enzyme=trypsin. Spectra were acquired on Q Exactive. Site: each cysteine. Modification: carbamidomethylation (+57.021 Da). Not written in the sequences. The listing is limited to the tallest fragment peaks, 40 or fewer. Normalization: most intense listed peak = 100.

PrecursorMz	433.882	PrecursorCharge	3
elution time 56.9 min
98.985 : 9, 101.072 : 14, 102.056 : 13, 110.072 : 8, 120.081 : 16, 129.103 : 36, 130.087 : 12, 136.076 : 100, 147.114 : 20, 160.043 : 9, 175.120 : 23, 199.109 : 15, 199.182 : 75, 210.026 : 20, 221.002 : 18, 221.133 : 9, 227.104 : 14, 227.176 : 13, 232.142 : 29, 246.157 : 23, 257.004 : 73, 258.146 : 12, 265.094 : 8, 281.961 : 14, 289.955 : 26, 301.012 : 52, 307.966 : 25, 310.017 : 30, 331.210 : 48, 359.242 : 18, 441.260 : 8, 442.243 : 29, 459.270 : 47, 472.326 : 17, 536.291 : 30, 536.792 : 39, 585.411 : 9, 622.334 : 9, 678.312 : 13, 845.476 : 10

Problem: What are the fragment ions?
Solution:
imm. Q 101.07
imm. E 102.06
imm. F 120.08
imm. Y 136.08
y1 175.12
y2 232.14
y3 331.21
y4-H2O 441.26
y4-NH3 442.24
y4 459.27
y5 622.33
b6 678.31

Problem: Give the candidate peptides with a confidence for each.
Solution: FKADESYQVGR
Estimated confidence: 0.99

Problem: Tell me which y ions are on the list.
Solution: y1, y2, y3, y4 and y5.